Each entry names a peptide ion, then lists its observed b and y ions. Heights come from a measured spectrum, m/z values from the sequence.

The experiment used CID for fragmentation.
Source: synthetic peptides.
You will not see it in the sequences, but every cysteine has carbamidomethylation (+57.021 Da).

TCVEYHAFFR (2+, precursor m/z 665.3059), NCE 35
1228.557, 6 = y9;
1155.493, 112 = b9;
1068.526, 825 = y8;
1008.424, 145 = b8;
969.458, 999 = y7;
861.356, 212 = b7;
840.415, 812 = y6;
790.319, 249 = b6;
677.352, 747 = y5;
653.260, 64 = b5;
614.782, 275 = y9^2+;
540.293, 561 = y4;
534.767, 375 = y8^2+;
490.197, 160 = b4;
485.233, 22 = y7^2+;
469.256, 300 = y3;
431.182, 2 = b7^2+;
420.711, 46 = y6^2+;
361.154, 133 = b3;
339.180, 18 = y5^2+;
322.187, 114 = y2;
262.086, 269 = b2

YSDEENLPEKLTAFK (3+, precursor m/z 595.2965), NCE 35
1490.701, 1 = b13;
1419.664, 1 = b12;
1318.616, 1 = b11;
1289.710, 1 = y11;
1205.532, 1 = b10;
1160.667, 3 = y10;
1077.437, 3 = b9;
1046.625, 5 = y9;
948.395, 1 = b8;
933.540, 60 = y8;
851.342, 17 = b7;
836.488, 12 = y7;
819.388, 5 = b14^2+;
810.909, 999 = y14^2+;
767.393, 935 = y13^2+;
745.854, 4 = b13^2+;
738.258, 12 = b6;
710.336, 277 = b12^2+;
709.880, 277 = y12^2+;
707.445, 11 = y6;
659.812, 2 = b11^2+;
645.359, 109 = y11^2+;
624.215, 11 = b5;
603.270, 2 = b10^2+;
580.837, 93 = y10^2+;
579.350, 21 = y5;
523.816, 26 = y9^2+;
495.172, 24 = b4;
466.266, 23 = y4;
418.747, 1 = y7^2+;
366.130, 27 = b3;
365.218, 10 = y3;
354.226, 5 = y6^2+;
294.181, 10 = y2;
290.179, 1 = y5^2+;
251.103, 131 = b2;
183.113, 1 = y3^2+

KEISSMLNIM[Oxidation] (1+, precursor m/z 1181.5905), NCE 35
1053.495, 27 = y9;
1016.544, 693 = b9;
924.453, 77 = y8;
903.460, 440 = b8;
811.369, 54 = y7;
789.417, 999 = b7;
724.337, 82 = y6;
676.333, 621 = b6;
637.305, 50 = y5;
545.293, 196 = b5;
506.264, 64 = y4;
458.261, 263 = b4;
393.180, 51 = y3;
371.229, 86 = b3

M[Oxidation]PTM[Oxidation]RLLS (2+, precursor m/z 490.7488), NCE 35
875.448, 32 = b7;
833.455, 57 = y7;
762.364, 131 = b6;
736.402, 153 = y6;
649.280, 18 = b5;
635.354, 90 = y5;
438.228, 999 = b7^2+;
417.231, 69 = y7^2+;
381.685, 264 = b6^2+;
368.705, 38 = y6^2+;
346.143, 19 = b3;
332.218, 7 = y3;
325.143, 15 = b5^2+;
318.181, 2 = y5^2+;
245.095, 172 = b2;
219.134, 77 = y2

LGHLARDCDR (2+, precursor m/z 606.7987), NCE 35
1038.479, 999 = b9;
923.452, 25 = b8;
905.426, 31 = y7;
792.342, 20 = y6;
763.421, 889 = b7;
721.305, 10 = y5;
648.394, 84 = b6;
565.203, 174 = y4;
550.257, 68 = y9^2+;
521.746, 172 = y8^2+;
519.743, 69 = b9^2+;
492.293, 214 = b5;
462.229, 19 = b8^2+;
453.217, 39 = y7^2+;
450.177, 750 = y3;
421.256, 76 = b4;
382.214, 9 = b7^2+;
361.156, 11 = y5^2+;
308.172, 160 = b3;
290.146, 50 = y2;
175.119, 126 = y1

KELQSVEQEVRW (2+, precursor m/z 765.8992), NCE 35
1402.696, 347 = y11;
1326.701, 7 = b11;
1273.654, 543 = y10;
1170.600, 188 = b10;
1160.569, 385 = y9;
1071.532, 357 = b9;
1032.511, 999 = y8;
945.479, 369 = y7;
942.489, 62 = b8;
846.410, 790 = y6;
814.430, 196 = b7;
717.368, 508 = y5;
701.852, 27 = y11^2+;
685.388, 183 = b6;
663.854, 961 = b11^2+;
637.330, 40 = y10^2+;
589.309, 198 = y4;
586.320, 48 = b5;
580.788, 18 = y9^2+;
536.269, 10 = b9^2+;
499.287, 53 = b4;
473.243, 2 = y7^2+;
471.748, 1 = b8^2+;
460.267, 573 = y3;
423.709, 1 = y6^2+;
371.229, 111 = b3;
361.198, 254 = y2;
343.198, 12 = b6^2+;
258.145, 51 = b2

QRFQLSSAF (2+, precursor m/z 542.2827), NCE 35
955.500, 5 = y8;
918.479, 364 = b8;
847.442, 235 = b7;
799.398, 78 = y7;
760.410, 244 = b6;
673.378, 378 = b5;
652.330, 19 = y6;
560.294, 159 = b4;
524.271, 402 = y5;
478.253, 20 = y8^2+;
459.743, 999 = b8^2+;
432.235, 24 = b3;
424.225, 95 = b7^2+;
411.187, 213 = y4;
380.709, 33 = b6^2+;
337.193, 5 = b5^2+;
324.155, 94 = y3;
285.167, 60 = b2;
237.123, 180 = y2;
166.086, 184 = y1

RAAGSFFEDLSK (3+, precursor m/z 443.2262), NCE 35
1094.526, 2 = b10;
981.442, 12 = b9;
972.467, 2 = y8;
885.435, 7 = y7;
866.416, 1 = b8;
738.367, 464 = y6;
737.373, 67 = b7;
591.298, 999 = y5;
591.283, 999 = b11^2+;
590.305, 653 = b6;
586.285, 21 = y11^2+;
547.767, 124 = b10^2+;
515.248, 20 = y9^2+;
491.225, 50 = b9^2+;
462.256, 196 = y4;
443.236, 11 = b5;
443.221, 11 = y7^2+;
433.711, 591 = b8^2+;
369.687, 802 = y6^2+;
356.204, 136 = b4;
347.229, 61 = y3;
299.183, 21 = b3;
296.153, 80 = y5^2+;
295.656, 113 = b6^2+;
234.145, 117 = y2;
228.146, 36 = b2;
222.122, 34 = b5^2+;
174.118, 8 = y3^2+;
150.095, 3 = b3^2+;
147.113, 44 = y1

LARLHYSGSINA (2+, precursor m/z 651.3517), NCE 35
1188.612, 1 = y11;
1117.575, 7 = y10;
1098.605, 131 = b10;
985.521, 43 = b9;
961.474, 34 = y9;
898.489, 35 = b8;
848.390, 33 = y8;
841.468, 60 = b7;
754.436, 223 = b6;
711.331, 108 = y7;
606.828, 999 = b11^2+;
594.810, 11 = y11^2+;
591.373, 251 = b5;
559.291, 29 = y10^2+;
549.806, 196 = b10^2+;
548.267, 91 = y6;
493.264, 182 = b9^2+;
461.235, 22 = y5;
454.314, 44 = b4;
449.748, 35 = b8^2+;
421.238, 16 = b7^2+;
404.214, 8 = y4;
377.722, 6 = b6^2+;
341.230, 35 = b3;
317.182, 21 = y3;
204.098, 32 = y2;
185.128, 1 = b2

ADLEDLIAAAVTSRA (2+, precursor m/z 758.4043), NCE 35
1444.764, 1 = y14;
1329.737, 8 = y13;
1270.652, 43 = b13;
1216.653, 7 = y12;
1183.620, 184 = b12;
1087.611, 27 = y11;
1082.573, 191 = b11;
983.504, 203 = b10;
972.584, 31 = y10;
912.467, 177 = b9;
859.500, 94 = y9;
841.430, 137 = b8;
770.393, 98 = b7;
746.416, 115 = y8;
722.886, 79 = y14^2+;
713.880, 999 = b14^2+;
675.378, 166 = y7;
665.372, 47 = y13^2+;
657.309, 303 = b6;
604.341, 179 = y6;
544.309, 16 = y11^2+;
544.225, 16 = b5;
533.304, 161 = y5;
434.236, 147 = y4;
430.253, 6 = y9^2+;
429.198, 25 = b4;
338.193, 1 = y7^2+;
333.188, 50 = y3;
300.155, 7 = b3;
246.156, 28 = y2

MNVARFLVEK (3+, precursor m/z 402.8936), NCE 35
961.583, 1 = y8;
931.518, 4 = b8;
862.515, 1 = y7;
832.450, 4 = b7;
719.366, 6 = b6;
635.376, 15 = y5;
572.297, 7 = b5;
538.317, 999 = y9^2+;
530.784, 52 = b9^2+;
488.308, 23 = y4;
481.295, 836 = y8^2+;
466.263, 16 = b8^2+;
431.761, 389 = y7^2+;
416.729, 22 = b7^2+;
396.242, 93 = y6^2+;
375.224, 109 = y3;
360.187, 23 = b6^2+;
345.159, 56 = b3;
318.192, 7 = y5^2+;
286.652, 15 = b5^2+;
276.155, 13 = y2;
246.091, 154 = b2;
244.658, 5 = y4^2+;
188.116, 2 = y3^2+;
147.113, 23 = y1

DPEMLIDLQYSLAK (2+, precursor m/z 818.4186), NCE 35
1520.803, 1 = y13;
1489.724, 86 = b13;
1423.750, 14 = y12;
1418.687, 34 = b12;
1305.603, 95 = b11;
1294.708, 131 = y11;
1218.571, 145 = b10;
1163.667, 498 = y10;
1055.508, 170 = b9;
1050.583, 916 = y9;
937.499, 999 = y8;
927.449, 255 = b8;
822.472, 34 = y7;
814.365, 2 = b7;
760.905, 116 = y13^2+;
709.388, 310 = y6;
699.338, 647 = b6;
647.857, 36 = y11^2+;
586.254, 749 = b5;
582.337, 91 = y10^2+;
581.329, 302 = y5;
525.795, 80 = y9^2+;
473.170, 230 = b4;
469.253, 14 = y8^2+;
418.266, 154 = y4;
342.130, 175 = b3;
331.234, 86 = y3

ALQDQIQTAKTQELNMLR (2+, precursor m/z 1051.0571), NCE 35
1926.995, 92 = b17;
1813.911, 37 = b16;
1788.927, 47 = y15;
1682.871, 35 = b15;
1673.900, 37 = y14;
1568.828, 30 = b14;
1545.842, 202 = y13;
1455.744, 93 = b13;
1432.758, 985 = y12;
1326.701, 70 = b12;
1304.699, 903 = y11;
1203.651, 501 = y10;
1198.643, 151 = b11;
1132.614, 696 = y9;
1097.595, 41 = b10;
1015.539, 129 = y17^2+;
1004.519, 999 = y8;
969.500, 181 = b9;
964.001, 34 = b17^2+;
958.997, 318 = y16^2+;
907.459, 80 = b16^2+;
903.472, 353 = y7;
898.463, 63 = b8;
894.967, 124 = y15^2+;
837.454, 499 = y14^2+;
797.415, 215 = b7;
775.413, 299 = y6;
728.376, 30 = b13^2+;
669.357, 212 = b6;
646.370, 223 = y5;
602.329, 34 = y10^2+;
566.811, 5 = y9^2+;
556.273, 132 = b5;
549.301, 25 = b10^2+;
533.286, 164 = y4;
428.214, 95 = b4;
419.243, 66 = y3;
313.187, 24 = b3

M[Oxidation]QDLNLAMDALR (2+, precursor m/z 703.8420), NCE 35
1259.641, 46 = y11;
1232.565, 151 = b11;
1131.583, 553 = y10;
1119.481, 83 = b10;
1048.444, 120 = b9;
1016.556, 350 = y9;
933.417, 160 = b8;
903.472, 691 = y8;
802.376, 176 = b7;
789.429, 450 = y7;
731.339, 298 = b6;
676.345, 999 = y6;
630.324, 61 = y11^2+;
618.255, 198 = b5;
605.308, 576 = y5;
566.295, 20 = y10^2+;
504.212, 268 = b4;
474.267, 468 = y4;
452.239, 9 = y8^2+;
395.218, 13 = y7^2+;
391.128, 226 = b3;
359.240, 200 = y3;
288.203, 84 = y2;
276.101, 122 = b2